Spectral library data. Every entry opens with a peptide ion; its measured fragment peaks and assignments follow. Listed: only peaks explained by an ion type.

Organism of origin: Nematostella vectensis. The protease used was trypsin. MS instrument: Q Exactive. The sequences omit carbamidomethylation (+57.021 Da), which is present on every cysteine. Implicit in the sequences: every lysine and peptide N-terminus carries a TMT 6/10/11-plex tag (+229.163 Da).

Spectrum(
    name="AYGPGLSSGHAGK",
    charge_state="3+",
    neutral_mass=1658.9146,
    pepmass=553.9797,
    mz_values=[110.071, 136.075, 155.081, 167.092, 181.108, 195.087, 209.103, 230.169, 264.108, 266.124, 273.211, 282.118, 301.206, 369.150, 376.274, 433.296, 464.269, 504.332, 618.342, 623.380, 641.391, 647.369, 675.363, 698.412, 760.452, 767.434, 785.443, 788.447, 847.485, 854.466, 857.468, 872.475, 875.479, 934.514, 944.500, 962.510, 991.538, 1001.522, 1019.532, 1128.595, 1139.633, 1156.590, 1196.654, 1227.628, 1359.713],
    intensity_values=[100, 2, 2, 12, 4, 8, 7, 26, 1, 2, 6, 3, 13, 2, 10, 50, 10, 60, 3, 2, 26, 3, 33, 10, 8, 2, 8, 14, 1, 2, 3, 8, 8, 2, 2, 5, 2, 4, 16, 8, 4, 5, 3, 2, 1],
    assignment=["H immonium", "Y immonium", "internal GP", "internal GH-CO", "internal HA-CO", "internal GH", "internal HA", "cleaved tag", "internal SGH-H2O", "internal GHA", "a1", "internal SGH", "b1", "internal SSGH", "y1", "y2", "b2", "y3", "b4", "y4-H2O", "y4", "a5", "b5", "y5", "a6", "y6-H2O", "y6", "b6", "a7", "y7-H2O", "b7-H2O", "y7", "b7", "a8", "b8-H2O", "b8", "a9", "b9-H2O", "b9", "a10", "y10", "b10", "y11", "b11", "y12"]
)
Probability correct: 0.99

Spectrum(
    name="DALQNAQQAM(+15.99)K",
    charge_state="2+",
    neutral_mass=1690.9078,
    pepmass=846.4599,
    mz_values=[230.169, 345.196, 376.274, 388.238, 416.233, 459.311, 501.321, 523.310, 529.317, 530.348, 594.345, 629.380, 657.374, 658.407, 786.463, 837.945, 842.453, 850.460, 921.500, 942.522, 970.513, 971.543, 1035.541, 1070.574, 1098.572, 1099.602, 1163.599, 1169.608, 1212.686, 1252.645, 1283.721],
    intensity_values=[100, 67, 51, 22, 63, 39, 19, 8, 67, 35, 14, 11, 50, 28, 20, 15, 36, 7, 7, 11, 36, 36, 11, 11, 33, 24, 8, 27, 19, 13, 19],
    assignment=["cleaved tag", "b1", "y1", "a2", "b2", "y2-CH4SO", "a3", "y2", "b3", "y3-CH4SO", "y3", "a4", "b4", "y4-CH4SO", "y5-CH4SO", "p-NH3^2+", "b6", "y5", "y6", "a7", "b7", "y7-CH4SO", "y7", "a8", "b8", "y8-CH4SO", "y8", "b9", "y9-CH4SO", "b10-CH4SO", "y10-CH4SO"]
)
Probability correct: 0.99